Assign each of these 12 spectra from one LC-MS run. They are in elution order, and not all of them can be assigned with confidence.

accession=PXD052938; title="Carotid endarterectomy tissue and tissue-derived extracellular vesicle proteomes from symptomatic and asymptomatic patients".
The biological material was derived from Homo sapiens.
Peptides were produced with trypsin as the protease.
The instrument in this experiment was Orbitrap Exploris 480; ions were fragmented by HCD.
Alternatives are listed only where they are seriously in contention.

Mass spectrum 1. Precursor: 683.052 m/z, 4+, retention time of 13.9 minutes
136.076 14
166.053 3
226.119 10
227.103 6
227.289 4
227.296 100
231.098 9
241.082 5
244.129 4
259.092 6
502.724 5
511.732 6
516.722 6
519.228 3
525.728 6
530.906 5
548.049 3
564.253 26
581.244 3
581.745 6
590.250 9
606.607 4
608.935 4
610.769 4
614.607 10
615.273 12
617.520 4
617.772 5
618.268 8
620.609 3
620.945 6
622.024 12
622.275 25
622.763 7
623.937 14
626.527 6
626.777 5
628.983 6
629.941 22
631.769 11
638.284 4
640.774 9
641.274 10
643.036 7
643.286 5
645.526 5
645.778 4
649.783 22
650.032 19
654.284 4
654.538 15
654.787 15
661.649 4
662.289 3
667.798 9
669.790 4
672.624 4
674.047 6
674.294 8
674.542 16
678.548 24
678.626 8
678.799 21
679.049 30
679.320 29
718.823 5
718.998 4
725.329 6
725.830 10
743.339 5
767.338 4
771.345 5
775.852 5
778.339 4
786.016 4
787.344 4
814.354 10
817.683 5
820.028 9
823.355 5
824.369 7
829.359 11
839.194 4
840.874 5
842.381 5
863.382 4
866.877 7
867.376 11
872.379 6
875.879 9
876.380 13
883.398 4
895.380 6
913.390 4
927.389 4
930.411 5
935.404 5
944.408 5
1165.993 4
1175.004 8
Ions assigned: y2 244.129, y6 679.320, y7 842.381, y13^2+ 725.329, y14^2+ 775.852, y22^3+ 824.369, b2 259.092, b8 913.390, b9^2+ 525.728, b10^2+ 590.250, b11^2+ 640.774, b16^2+ 875.879, b17^2+ 944.408, b17^3+ 629.941, b21^2+ 1175.004, b22^3+ 829.359, y2-H2O 226.119, y2-NH3 227.103, y5-H2O 564.253, y6-NH3 662.289, y11-NH3^2+ 617.772, y12-H2O^2+ 667.798, y14-NH3^2+ 767.338, b2-H2O 241.082, b8-H2O 895.380, b9-H2O^2+ 516.722, b10-H2O^2+ 581.244, b11-H2O^2+ 631.769, b16-H2O^2+ 866.877, b17-H2O^2+ 935.404, b21-H2O^2+ 1165.993, a2 231.098, prec-H2O^4+ 678.548, prec-NH3^4+ 678.799, imm(Y) 136.076, b11^2+ iso1 641.274, prec-NH3^4+ iso1 679.049, b16-H2O^2+ iso1 867.376, b16^2+ iso1 876.380
ID: EEDSHTTLHETPTTGNHYPSNHQP (confident, 99%)
From protein: Phospholipid phosphatase 1 (PLPP1, O14494) | Organism: Homo sapiens

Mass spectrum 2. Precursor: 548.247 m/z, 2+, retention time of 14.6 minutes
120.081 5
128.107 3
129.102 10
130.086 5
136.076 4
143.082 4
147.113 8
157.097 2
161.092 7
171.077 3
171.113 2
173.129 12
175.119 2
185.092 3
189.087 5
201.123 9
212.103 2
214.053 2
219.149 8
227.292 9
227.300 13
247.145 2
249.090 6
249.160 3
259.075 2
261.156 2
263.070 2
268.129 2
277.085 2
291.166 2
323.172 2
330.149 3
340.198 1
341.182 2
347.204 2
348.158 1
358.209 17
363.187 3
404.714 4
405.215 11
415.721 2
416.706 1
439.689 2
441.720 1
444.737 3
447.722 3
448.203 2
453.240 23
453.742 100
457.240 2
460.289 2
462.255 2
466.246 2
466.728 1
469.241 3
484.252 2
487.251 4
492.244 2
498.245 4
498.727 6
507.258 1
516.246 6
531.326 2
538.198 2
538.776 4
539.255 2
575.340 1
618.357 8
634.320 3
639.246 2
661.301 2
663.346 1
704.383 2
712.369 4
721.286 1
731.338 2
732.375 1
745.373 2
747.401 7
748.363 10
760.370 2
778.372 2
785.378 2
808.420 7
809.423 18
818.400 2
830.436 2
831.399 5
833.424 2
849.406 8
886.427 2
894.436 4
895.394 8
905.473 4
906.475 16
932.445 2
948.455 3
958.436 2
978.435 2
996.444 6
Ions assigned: y1 147.113, y3 363.187, y4 462.255, y5 575.340, y6 704.383, y7 833.424, y8 948.455, b2 263.070, y1-H2O 129.102, y1-NH3 130.086, prec-CH4SO^2+ 516.246
ID: M[+15.9949]DEEIVSEK (fairly confident, 90%)
From protein: Sodium/hydrogen exchanger 6 (SLC9A6, Q92581) | Organism: Homo sapiens

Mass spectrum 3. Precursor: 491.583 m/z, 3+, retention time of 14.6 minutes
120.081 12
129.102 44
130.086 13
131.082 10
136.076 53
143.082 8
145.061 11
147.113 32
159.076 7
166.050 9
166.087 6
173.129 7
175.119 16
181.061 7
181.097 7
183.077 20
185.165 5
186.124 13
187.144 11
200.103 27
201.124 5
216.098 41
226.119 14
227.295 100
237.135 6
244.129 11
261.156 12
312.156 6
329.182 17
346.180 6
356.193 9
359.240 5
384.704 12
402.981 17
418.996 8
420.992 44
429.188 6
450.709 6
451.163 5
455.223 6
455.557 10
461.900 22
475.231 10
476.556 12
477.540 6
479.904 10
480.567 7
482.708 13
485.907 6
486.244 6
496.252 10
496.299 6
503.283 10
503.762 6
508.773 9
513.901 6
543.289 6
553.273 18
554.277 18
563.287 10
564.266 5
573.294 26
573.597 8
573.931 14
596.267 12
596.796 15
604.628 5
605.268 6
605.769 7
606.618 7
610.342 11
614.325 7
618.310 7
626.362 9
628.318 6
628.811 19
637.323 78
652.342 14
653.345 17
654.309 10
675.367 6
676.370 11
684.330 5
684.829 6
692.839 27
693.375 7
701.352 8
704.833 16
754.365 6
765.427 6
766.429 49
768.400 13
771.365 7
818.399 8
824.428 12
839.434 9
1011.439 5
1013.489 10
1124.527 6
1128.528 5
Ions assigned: y1 147.113, y2 261.156, y2^2+ 131.082, y4 503.283, y5 618.310, y8^2+ 508.773, y9^2+ 573.294, y10^2+ 637.323, y11^2+ 701.352, b2 200.103, y1-H2O 129.102, y1-NH3 130.086, y2-NH3 244.129, y10-H2O^2+ 628.318, y10-NH3^2+ 628.811, y11-NH3^2+ 692.839, b2-NH3 183.077, prec-NH3^3+ 485.907, prec-NH3^3+ iso1 486.244
ID: AQQEERLDEINK (confident, 99%)
From protein: Allograft inflammatory factor 1 (AIF1, P55008) | Organism: Homo sapiens
Another precursor seems to contribute: SQLVYQSR, charge 2, m/z 490.76; its peaks: y1 175.119, b2 216.098, b3 329.182, y4 553.273, y5 652.342, y6 765.427

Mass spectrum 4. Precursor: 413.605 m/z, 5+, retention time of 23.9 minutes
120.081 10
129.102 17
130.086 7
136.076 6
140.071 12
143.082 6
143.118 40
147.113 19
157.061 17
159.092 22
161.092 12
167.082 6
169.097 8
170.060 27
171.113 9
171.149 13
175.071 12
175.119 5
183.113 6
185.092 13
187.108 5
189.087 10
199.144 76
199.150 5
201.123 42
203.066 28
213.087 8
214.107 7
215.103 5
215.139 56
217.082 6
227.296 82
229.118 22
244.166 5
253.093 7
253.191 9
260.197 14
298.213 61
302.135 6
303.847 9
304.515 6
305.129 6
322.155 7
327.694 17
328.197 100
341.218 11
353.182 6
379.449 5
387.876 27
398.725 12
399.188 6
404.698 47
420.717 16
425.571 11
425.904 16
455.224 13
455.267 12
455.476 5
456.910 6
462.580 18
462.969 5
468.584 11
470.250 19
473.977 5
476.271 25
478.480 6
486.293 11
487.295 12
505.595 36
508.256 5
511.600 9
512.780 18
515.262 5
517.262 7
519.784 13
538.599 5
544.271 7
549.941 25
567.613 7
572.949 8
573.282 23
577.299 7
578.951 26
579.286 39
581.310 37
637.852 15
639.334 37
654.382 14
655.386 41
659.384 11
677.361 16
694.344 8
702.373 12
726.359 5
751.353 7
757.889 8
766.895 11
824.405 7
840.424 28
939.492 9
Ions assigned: y1 147.113, y5 659.384, y6^2+ 398.725, y7^2+ 455.267, y7^3+ 303.847, y8^2+ 512.780, y9^2+ 581.310, y9^3+ 387.876, y10^2+ 637.852, y10^3+ 425.571, y11^2+ 702.373, y11^3+ 468.584, y12^2+ 766.895, y12^3+ 511.600, y13^2+ 824.405, y13^3+ 549.941, y14^3+ 578.951, b2 229.118, y1-H2O 129.102, y1-NH3 130.086, y12-H2O^2+ 757.889, b4-H2O 399.188, a2 201.123, y10^3+ iso1 425.904, y14^3+ iso1 579.286
ID: VETSDEEIHDLHQRIDK (confident, 99%)
From protein: Epoxide hydrolase 1 (EPHX1, P07099) | Organism: Homo sapiens
Another precursor seems to contribute: SDVVYTDWKK, charge 3, m/z 414.21; its peaks: b2 203.066, b3 302.135, y5 677.361, y6 840.424, y7 939.492

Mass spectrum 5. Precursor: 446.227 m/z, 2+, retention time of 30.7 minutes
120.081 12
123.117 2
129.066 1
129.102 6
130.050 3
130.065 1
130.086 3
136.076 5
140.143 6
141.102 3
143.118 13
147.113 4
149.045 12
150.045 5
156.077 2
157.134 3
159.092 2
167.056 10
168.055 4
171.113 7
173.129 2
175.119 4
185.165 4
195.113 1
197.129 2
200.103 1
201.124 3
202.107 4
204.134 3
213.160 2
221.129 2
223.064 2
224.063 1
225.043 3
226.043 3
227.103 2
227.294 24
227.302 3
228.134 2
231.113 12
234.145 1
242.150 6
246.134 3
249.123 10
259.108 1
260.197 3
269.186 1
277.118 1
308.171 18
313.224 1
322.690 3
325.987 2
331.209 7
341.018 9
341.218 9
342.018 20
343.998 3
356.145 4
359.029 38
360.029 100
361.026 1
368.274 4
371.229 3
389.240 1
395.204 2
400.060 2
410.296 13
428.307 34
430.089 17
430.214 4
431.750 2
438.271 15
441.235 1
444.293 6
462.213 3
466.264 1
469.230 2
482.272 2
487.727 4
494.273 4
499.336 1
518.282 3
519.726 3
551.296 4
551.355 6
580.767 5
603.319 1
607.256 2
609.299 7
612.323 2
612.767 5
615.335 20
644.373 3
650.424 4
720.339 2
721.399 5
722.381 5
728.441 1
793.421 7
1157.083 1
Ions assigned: y1 147.113, y2 260.197, y3 389.240, y4 518.282, y5 615.335, y5^2+ 308.171, b2 277.118, y1-H2O 129.102, y1-NH3 130.086, y3-H2O 371.229, b2-H2O 259.108, a2 249.123, imm(F) 120.081
ID: EFPEELK (fairly confident, 90%)
From protein: Integrin alpha-11 (ITGA11, Q9UKX5) | Organism: Homo sapiens
Another precursor seems to contribute: AVGLAGTFR, charge 2, m/z 446.26; its peaks: b2 171.113, y1 175.119, b3 228.134, b4 341.218, y5 551.296, y7 721.399

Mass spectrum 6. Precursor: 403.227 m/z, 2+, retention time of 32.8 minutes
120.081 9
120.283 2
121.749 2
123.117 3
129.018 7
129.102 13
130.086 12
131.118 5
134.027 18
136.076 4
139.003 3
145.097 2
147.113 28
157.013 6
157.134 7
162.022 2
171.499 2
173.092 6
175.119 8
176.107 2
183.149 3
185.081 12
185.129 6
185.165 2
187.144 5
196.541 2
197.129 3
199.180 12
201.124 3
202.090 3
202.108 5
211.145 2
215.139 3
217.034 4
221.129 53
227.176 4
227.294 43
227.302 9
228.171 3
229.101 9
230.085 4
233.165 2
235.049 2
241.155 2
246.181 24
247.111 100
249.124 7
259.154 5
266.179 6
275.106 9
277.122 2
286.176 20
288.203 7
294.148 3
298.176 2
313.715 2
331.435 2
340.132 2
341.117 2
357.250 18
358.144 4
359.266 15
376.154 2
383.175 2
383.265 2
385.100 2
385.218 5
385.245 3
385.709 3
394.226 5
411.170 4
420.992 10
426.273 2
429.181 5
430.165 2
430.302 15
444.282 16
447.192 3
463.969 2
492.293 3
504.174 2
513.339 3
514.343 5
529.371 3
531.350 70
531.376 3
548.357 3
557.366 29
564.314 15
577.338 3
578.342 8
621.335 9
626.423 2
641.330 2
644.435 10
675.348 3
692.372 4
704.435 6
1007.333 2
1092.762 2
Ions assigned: y1 147.113, y3 359.266, y4 430.302, y5 529.371, b3 376.154, b4 447.192, y1-H2O 129.102, y1-NH3 130.086, b3-H2O 358.144, b4-H2O 429.181, b6-H2O 641.330, prec-H2O^2+ 394.226
ID: M[+15.9949]EVAVLK (tentative, 50%) / M[+15.9949]EVALVK (doubtful, 10%)
Two adjacent residues could be the other way round.

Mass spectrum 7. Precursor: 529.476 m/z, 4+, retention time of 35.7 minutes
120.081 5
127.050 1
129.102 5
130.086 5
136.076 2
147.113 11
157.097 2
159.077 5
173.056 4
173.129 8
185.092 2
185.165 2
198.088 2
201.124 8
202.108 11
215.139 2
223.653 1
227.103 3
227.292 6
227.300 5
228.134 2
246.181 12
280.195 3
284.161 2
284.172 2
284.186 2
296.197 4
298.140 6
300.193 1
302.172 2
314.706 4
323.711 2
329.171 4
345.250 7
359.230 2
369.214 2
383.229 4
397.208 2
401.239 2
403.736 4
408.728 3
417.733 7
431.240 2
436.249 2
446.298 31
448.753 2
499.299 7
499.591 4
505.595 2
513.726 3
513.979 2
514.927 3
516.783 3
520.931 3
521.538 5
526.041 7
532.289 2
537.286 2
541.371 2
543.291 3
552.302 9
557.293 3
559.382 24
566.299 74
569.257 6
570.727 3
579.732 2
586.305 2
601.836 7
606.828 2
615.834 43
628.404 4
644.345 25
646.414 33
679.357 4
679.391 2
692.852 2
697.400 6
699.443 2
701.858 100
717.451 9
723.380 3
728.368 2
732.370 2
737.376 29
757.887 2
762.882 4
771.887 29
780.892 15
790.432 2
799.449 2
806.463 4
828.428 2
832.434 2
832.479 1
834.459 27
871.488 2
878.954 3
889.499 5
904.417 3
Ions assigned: y1 147.113, y2 284.172, y3 431.240, y4 532.289, y5 679.357, b2 185.092, b10^2+ 579.732, y1-H2O 129.102, y1-NH3 130.086, b10-H2O^2+ 570.727, a2 157.097, imm(F) 120.081
ID: PSQM[+15.9949]EHAMETMM[+15.9949]FTFHK (doubtful, 20%) / PSQM[+15.9949]EHAMETM[+15.9949]MFTFHK (doubtful, 20%) / PSQMEHAM[+15.9949]ETMM[+15.9949]FTFHK (doubtful, 20%) / PSQMEHAM[+15.9949]ETM[+15.9949]MFTFHK (doubtful, 20%)
These differ only in where the modification sits.
From protein: Protein S100-A10 (S100A10, P60903) | Organism: Homo sapiens

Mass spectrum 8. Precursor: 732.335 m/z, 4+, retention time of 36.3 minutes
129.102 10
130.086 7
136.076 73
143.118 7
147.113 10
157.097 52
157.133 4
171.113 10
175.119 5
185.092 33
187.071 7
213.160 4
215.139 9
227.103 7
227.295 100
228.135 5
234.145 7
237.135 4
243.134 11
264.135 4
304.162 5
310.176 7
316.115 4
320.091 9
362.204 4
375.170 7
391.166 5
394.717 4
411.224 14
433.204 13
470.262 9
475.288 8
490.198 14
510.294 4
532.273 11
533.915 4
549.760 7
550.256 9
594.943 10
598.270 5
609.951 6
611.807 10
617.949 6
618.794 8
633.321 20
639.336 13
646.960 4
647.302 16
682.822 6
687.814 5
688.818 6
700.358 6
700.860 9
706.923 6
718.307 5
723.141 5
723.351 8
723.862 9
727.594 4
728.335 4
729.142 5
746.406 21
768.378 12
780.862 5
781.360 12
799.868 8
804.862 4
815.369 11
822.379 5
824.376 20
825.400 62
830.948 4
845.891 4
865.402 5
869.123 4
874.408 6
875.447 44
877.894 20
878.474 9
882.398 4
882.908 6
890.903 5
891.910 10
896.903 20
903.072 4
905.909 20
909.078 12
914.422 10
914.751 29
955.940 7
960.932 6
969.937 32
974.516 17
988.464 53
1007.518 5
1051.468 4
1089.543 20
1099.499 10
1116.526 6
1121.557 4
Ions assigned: y1 147.113, y2 310.176, y3 411.224, y4 510.294, y5 639.336, y6 768.378, y7 825.400, y8 988.464, y9 1116.526, y23^3+ 882.398, y24^3+ 914.751, b2 185.092, b14^2+ 723.351, b15^2+ 780.862, b16^2+ 824.376, b17^2+ 905.909, b18^2+ 969.937, b18^3+ 646.960, b19^2+ 1051.468, y1-H2O 129.102, y1-NH3 130.086, y9-NH3 1099.499, y9-H2O^2+ 549.760, y9-NH3^2+ 550.256, b3-H2O 264.135, b16-H2O^2+ 815.369, b17-H2O^2+ 896.903, b18-H2O^2+ 960.932, a2 157.097, int GE 187.071, int EI-CO 215.139, int PE 227.103, int EI 243.134, int GEE 316.115, imm(Y) 136.076
ID: SPPEISHGVVAHM[+15.9949]SDSYQYGEEVTYK (confident, 99%)
From protein: Complement factor H (CFH, P08603) | Organism: Homo sapiens
Another precursor seems to contribute: VAGM[+15.9949]DVELTVEER, charge 2, m/z 732.36; its peaks: b2 171.113, y1 175.119, b3 228.135, y2 304.162, b4 375.170, y3 433.204, b5 490.198, y4 532.273, y5 633.321, b7 718.307, y6 746.406, y7 875.447, y8 974.516, y9 1089.543

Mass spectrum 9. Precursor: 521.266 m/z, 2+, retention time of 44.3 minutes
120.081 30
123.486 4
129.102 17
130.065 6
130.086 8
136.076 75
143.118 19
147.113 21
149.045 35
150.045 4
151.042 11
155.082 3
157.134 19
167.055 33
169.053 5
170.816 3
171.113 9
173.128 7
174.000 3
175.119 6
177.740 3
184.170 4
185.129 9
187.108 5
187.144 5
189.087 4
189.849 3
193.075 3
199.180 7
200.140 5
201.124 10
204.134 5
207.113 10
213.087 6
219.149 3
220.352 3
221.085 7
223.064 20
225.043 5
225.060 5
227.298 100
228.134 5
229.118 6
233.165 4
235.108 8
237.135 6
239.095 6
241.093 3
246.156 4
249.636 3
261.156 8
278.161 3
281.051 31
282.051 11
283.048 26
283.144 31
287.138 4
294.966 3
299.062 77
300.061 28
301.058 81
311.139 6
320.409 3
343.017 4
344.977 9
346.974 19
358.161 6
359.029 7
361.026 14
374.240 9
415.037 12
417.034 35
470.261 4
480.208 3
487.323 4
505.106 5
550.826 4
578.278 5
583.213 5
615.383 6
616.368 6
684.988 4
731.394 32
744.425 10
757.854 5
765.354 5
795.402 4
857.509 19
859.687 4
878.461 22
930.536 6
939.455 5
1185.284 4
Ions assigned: y1 147.113, y2 261.156, y3 374.240, y4 487.323, y5 616.368, y6 731.394, y7 878.461, b2 311.139, y1-H2O 129.102, y1-NH3 130.086, a2 283.144, int DEI 358.161, int EILN 470.261, imm(F) 120.081, imm(Y) 136.076
ID: YFDEILNK (confident, 99%)
From protein: Plexin-C1 (PLXNC1, O60486) | Organism: Homo sapiens

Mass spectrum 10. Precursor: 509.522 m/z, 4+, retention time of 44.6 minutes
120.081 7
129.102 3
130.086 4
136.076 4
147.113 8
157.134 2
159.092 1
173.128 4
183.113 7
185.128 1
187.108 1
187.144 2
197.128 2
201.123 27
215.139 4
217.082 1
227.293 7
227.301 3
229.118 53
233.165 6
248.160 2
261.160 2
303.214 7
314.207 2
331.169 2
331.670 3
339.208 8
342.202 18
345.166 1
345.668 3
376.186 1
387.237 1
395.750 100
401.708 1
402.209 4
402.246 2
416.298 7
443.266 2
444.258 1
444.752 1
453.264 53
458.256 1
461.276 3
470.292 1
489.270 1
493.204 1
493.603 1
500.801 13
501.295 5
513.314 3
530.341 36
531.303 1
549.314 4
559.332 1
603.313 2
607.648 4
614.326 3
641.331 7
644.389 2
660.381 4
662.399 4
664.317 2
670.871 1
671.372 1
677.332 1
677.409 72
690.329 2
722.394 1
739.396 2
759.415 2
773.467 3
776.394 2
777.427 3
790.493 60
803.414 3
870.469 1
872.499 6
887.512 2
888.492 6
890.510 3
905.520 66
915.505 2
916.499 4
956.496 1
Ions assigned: y1 147.113, y2 303.214, y4 559.332, y5 722.394, y7 956.496, y10^2+ 614.326, y11^2+ 670.871, y12^2+ 739.396, y15^3+ 607.648, y16^3+ 641.331, b2 215.139, y1-H2O 129.102, y1-NH3 130.086, b2-H2O 197.128, b6-H2O 677.332, a2 187.144, imm(F) 120.081, imm(Y) 136.076, y11^2+ iso1 671.372
ID: ITDVEHITGLSFYQQRK (fairly confident, 90%)
From protein: Ectonucleotide pyrophosphatase/phosphodiesterase family member 1 (ENPP1, P22413) | Organism: Homo sapiens

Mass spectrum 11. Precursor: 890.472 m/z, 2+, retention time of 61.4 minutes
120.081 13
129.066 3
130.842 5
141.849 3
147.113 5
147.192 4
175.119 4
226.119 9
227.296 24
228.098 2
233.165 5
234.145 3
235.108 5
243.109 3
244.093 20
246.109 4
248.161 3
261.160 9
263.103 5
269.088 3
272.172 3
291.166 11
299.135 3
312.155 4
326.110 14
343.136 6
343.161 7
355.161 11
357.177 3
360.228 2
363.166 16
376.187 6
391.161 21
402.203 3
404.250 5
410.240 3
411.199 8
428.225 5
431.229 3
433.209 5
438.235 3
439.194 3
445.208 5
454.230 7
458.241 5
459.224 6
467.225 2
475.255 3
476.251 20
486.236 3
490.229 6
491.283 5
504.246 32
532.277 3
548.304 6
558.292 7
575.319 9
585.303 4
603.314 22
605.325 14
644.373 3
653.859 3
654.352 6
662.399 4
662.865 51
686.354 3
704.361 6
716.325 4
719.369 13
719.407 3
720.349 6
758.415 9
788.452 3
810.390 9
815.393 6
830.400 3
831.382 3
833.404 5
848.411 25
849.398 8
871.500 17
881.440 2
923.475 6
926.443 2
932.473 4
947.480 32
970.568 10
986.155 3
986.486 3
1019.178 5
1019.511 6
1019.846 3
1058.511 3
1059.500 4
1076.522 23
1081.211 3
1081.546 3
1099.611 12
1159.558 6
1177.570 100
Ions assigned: no assignments
ID: not identified

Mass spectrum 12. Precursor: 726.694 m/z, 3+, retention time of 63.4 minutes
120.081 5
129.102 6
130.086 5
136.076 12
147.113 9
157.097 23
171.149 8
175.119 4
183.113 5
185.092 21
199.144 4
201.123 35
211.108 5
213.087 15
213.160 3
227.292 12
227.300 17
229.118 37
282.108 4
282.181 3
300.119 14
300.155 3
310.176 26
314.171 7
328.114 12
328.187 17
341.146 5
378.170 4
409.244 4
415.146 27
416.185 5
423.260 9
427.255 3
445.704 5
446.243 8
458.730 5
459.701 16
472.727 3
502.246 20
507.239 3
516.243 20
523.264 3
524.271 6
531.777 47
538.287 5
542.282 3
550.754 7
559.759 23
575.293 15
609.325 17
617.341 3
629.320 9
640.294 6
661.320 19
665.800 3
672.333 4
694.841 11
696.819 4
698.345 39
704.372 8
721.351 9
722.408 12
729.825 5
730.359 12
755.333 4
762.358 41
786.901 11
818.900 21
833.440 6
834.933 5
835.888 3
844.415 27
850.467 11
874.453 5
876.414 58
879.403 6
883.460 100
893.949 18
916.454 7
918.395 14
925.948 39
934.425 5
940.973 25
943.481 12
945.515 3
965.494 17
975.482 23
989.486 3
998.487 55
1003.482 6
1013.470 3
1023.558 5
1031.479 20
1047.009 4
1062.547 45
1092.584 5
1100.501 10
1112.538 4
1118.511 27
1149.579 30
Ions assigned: y1 175.119, y7^2+ 446.243, y11^2+ 661.320, y13^2+ 762.358, y14^2+ 818.900, y15^2+ 876.414, y16^2+ 925.948, y17^2+ 975.482, b2 229.118, b3 328.187, b4 427.255, b5 542.282, y7-NH3 874.453, y8-NH3 989.486, y11-CH4SO^2+ 629.320, y13-CH4SO^2+ 730.359, y14-CH4SO^2+ 786.901, y15-CH4SO^2+ 844.415, y16-CH4SO^2+ 893.949, y17-CH4SO^2+ 943.481, b2-H2O 211.108, b3-H2O 310.176, b4-H2O 409.244, b5-H2O 524.271, a2 201.123, int DLA 300.155, int VVD 314.171, imm(F) 120.081
ID: EVVVDLAMPM[+15.9949]ADGREFNLR (fairly confident, 85%)
From protein: Prostacyclin synthase (PTGIS, Q16647) | Organism: Homo sapiens